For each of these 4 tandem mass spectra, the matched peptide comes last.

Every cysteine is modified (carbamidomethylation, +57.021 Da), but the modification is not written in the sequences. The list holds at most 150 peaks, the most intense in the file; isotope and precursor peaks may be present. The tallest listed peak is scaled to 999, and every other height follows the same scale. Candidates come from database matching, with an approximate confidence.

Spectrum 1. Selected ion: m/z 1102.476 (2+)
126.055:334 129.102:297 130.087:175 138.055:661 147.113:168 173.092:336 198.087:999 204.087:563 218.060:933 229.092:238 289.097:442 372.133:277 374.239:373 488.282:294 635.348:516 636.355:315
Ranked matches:
1. GCATENTCSLDM[Oxidation]NVFNNIK | 90%
Formula: C88H142N26O34S3
Backbone bonds with an ion: 6 of 18
Neutral mass: 2202.937 Da
Stretches of unproven order: G1-C2, T4-V14, N17-I18
Peaks accounted for: 129.10 y1-18 | 130.09 y1-17 | 147.11 y1 | 173.09 int AT | 218.06 b2 | 229.09 int NN | 289.10 b3 | 372.13 b4-18 | 374.24 y3 | 488.28 y4 | 635.35 y5 | 636.36 y5 isotope

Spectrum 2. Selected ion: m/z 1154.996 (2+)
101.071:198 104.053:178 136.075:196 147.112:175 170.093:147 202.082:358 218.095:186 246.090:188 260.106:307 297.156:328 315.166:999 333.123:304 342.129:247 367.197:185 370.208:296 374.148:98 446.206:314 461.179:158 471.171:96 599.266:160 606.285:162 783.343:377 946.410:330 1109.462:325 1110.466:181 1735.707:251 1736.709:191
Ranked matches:
1. ISNMQPEDEGVYYCQQGYK | 90%
Formula: C99H145N25O35S2
Backbone bonds with an ion: 7 of 18
Neutral mass: 2307.977 Da
Stretches of unproven order: I1-N3, Q5-V11, C14-Q16, G17-Y18
Peaks accounted for: 101.07 immonium Q | 104.05 immonium M | 136.08 immonium Y | 147.11 y1 | 202.08 int SN | 218.10 int NM-28 | 246.09 int NM | 260.11 int MQ | 297.16 b3-18 | 315.17 b3 | 333.12 int SNM | 342.13 int PED | 367.20 y3 | 374.15 int NMQ | 446.21 b4 | 461.18 int SNMQ | 471.17 int PEDE | 606.29 y5-17 | 783.34 y6 | 946.41 y7 | 1109.46 y8 | 1110.47 y8 isotope

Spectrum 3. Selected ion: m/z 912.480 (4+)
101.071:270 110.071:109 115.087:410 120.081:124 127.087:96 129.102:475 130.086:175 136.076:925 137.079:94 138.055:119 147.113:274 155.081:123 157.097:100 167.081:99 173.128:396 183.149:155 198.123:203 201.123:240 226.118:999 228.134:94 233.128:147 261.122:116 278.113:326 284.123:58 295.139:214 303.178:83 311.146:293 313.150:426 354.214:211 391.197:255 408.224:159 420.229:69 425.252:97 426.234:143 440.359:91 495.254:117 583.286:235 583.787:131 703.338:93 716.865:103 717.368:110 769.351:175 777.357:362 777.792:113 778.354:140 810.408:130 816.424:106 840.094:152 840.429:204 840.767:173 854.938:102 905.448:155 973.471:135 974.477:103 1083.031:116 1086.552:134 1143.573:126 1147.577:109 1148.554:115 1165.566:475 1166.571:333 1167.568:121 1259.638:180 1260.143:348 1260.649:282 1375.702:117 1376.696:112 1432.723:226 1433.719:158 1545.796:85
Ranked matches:
1. LSPQSIYNLLPQKAEQGAYLGPLPYKGGENCIK | 90%
Formula: C165H260N42O49S
Backbone bonds with an ion: 13 of 32
Neutral mass: 3645.891 Da
Stretches of unproven order: L1-S2, P3-Q4, S5-L10, P11-K13, A14-A18, P22-L23, P24-Y25, G27-N30, C31-I32
Peaks accounted for: 101.07 immonium Q | 127.09 int GP-28 | 129.10 y1-18 | 130.09 y1-17 | 136.08 immonium Y | 137.08 immonium Y isotope | 147.11 y1 | 155.08 int GP | 173.13 a2 | 198.12 int PQ-28 | 201.12 b2 | 226.12 int PQ | 228.13 int NL | 233.13 int PY-28 | 261.12 int PY | 278.11 int YN | 295.14 int SPQ-18 | 313.15 int SPQ | 354.21 int PQK | 391.20 int IYN | 408.22 b4-18 | 420.23 y3 | 425.25 int PQKA | 426.23 b4 | 495.25 b5-18 | 583.29 y10^2+ | 583.79 y10^2+ isotope | 703.34 int PQSIYN | 716.87 y13^2+ | 717.37 y13^2+ isotope | 777.36 y7 | 778.35 y7 isotope | 840.09 y23^3+ | 840.43 y23^3+ isotope | 840.77 y23^3+ 2nd isotope | 854.94 y15^2+ | 905.45 y8 | 1083.03 y20^2+ | 1165.57 y10 | 1166.57 y10 isotope | 1167.57 y10 2nd isotope | 1259.64 y23^2+ | 1260.14 y23^2+ isotope | 1260.65 y23^2+ 2nd isotope | 1375.70 y12 | 1376.70 y12 isotope | 1432.72 y13 | 1433.72 y13 isotope | 1545.80 y14

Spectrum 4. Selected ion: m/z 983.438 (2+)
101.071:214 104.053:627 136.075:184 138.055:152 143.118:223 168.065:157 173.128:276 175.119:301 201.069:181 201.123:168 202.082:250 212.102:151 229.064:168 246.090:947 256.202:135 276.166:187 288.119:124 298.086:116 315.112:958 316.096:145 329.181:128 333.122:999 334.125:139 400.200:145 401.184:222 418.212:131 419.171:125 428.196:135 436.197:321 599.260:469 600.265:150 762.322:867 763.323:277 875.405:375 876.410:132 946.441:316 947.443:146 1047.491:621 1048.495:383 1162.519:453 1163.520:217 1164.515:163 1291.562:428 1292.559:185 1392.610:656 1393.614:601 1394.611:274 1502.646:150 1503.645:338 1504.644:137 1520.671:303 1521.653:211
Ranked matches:
1. MNSLQTEDTAIYYCTR | 99%
Formula: C82H128N22O30S2
Backbone bonds with an ion: 14 of 15
Neutral mass: 1964.861 Da
Stretches of unproven order: M1-N2
Peaks accounted for: 101.07 immonium Q | 104.05 immonium M | 136.08 immonium Y | 173.13 int SL-28 | 175.12 y1 | 201.12 int SL | 202.08 int NS | 229.06 b2-17 | 246.09 b2 | 276.17 y2 | 288.12 int DTA | 315.11 b3-18 | 316.10 b3-17 | 329.18 int SLQ | 333.12 b3 | 334.13 b3 isotope | 419.17 y3-17 | 428.20 b4-18 | 436.20 y3 | 599.26 y4 | 600.27 y4 isotope | 762.32 y5 | 763.32 y5 isotope | 875.41 y6 | 876.41 y6 isotope | 946.44 y7 | 947.44 y7 isotope | 1047.49 y8 | 1048.50 y8 isotope | 1162.52 y9 | 1163.52 y9 isotope | 1164.52 y9 2nd isotope | 1291.56 y10 | 1292.56 y10 isotope | 1392.61 y11 | 1393.61 y11 isotope | 1394.61 y11 2nd isotope | 1502.65 y12-18 | 1503.65 y12-17 | 1504.64 y12-17 isotope | 1520.67 y12

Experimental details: Species: Rattus norvegicus. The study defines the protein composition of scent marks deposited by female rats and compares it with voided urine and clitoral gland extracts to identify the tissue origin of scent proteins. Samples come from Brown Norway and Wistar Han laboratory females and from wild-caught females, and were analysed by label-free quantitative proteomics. Scent marks, urine or clitoral gland extracts diluted in 25 mM ammonium bicarbonate, in-solution trypsin digestion; nanoLC C18 (50 cm) 3-40% acetonitrile gradient, Q Exactive or Q Exactive HF, DDA top-10 HCD, label-free quantification. Proteolysis: trypsin.